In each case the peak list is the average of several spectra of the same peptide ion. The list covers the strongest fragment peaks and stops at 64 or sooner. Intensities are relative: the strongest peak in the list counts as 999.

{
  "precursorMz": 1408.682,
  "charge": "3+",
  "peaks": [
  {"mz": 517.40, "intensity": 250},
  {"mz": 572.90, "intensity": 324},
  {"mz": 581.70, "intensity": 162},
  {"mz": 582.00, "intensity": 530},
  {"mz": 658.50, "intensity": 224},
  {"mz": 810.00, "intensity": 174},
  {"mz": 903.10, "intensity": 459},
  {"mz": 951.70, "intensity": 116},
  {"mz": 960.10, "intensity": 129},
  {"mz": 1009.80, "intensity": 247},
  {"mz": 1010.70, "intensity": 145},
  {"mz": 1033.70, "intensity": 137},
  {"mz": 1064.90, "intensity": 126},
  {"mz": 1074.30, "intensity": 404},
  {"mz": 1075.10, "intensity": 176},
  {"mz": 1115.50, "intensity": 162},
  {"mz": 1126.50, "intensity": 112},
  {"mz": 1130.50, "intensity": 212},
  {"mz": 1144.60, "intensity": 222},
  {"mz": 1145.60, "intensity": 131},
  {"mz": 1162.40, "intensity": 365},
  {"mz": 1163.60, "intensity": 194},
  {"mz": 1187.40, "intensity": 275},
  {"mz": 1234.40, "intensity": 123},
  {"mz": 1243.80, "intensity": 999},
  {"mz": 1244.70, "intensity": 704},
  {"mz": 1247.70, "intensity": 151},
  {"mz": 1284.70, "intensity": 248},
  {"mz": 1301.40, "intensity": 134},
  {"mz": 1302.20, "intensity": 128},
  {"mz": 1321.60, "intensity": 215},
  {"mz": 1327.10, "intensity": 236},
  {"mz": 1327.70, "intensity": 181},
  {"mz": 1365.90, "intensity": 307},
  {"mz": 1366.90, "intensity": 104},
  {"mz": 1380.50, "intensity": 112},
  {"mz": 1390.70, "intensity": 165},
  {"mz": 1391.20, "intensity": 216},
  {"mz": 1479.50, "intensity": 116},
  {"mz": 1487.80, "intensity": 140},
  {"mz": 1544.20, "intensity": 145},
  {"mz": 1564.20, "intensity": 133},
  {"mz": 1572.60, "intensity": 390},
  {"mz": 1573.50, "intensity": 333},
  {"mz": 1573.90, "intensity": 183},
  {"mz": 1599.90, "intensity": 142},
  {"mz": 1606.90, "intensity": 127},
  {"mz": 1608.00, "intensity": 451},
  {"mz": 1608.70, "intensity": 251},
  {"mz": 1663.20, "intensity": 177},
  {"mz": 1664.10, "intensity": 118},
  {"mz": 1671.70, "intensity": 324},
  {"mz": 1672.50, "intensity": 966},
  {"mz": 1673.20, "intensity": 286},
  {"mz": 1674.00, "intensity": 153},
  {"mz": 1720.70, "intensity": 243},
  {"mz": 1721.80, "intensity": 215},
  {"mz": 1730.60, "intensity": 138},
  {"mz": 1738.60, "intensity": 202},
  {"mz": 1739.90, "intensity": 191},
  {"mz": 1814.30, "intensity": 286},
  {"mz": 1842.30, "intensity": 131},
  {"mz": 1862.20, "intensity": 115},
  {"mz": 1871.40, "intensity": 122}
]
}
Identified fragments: y5 658.50; y8 +PYD 1033.70; y8++ 517.40; y9 +E 1162.40; y9++ 582.00; y13++ 810.00; y15++ +GE 903.10; y16++ +N 960.10; y17++ +V 1009.80; y18++ +E 1074.30; y19++ +I 1130.50; y20++ +I 1187.40; y21++ +I 1243.80; y22++ +D 1301.40; y26++ 1544.20; y27++ +G 1572.60; y28++ +A 1608.00; y29++ +K 1671.70; y33++ 1842.30; b14 1380.50; b17 +NED 1738.60; b34++ 1862.20; y9-H2O or b22-H2O++ 1144.60; y23++ or y37+++ 1365.90; y9 M+1 1163.60
Best match: EVQQGGPADKAGLENEDIIIEVNGENVQDEPYDRVVER (high)
Molecular formula: C178H283N51O68
Calculated mass: 4223.0255 Da
Share of listed intensity explained: 46%
Cleavages seen: 19 of 37
Source protein: Na(+)/H(+) exchange regulatory cofactor NHE-RF3 (Pdzk1, Q9JJ40)
Residues: 405-442
Protein's organism: Rattus norvegicus
Order taken from the database: E1-G5, G6-D9, L13-E14, N15-E16, G24-E25, N26-D29, P31-D33, V35-R38

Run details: organism=Rattus norvegicus. The experiment used CID for fragmentation. Fragment masses are of low resolution, good to about 0.5 m/z.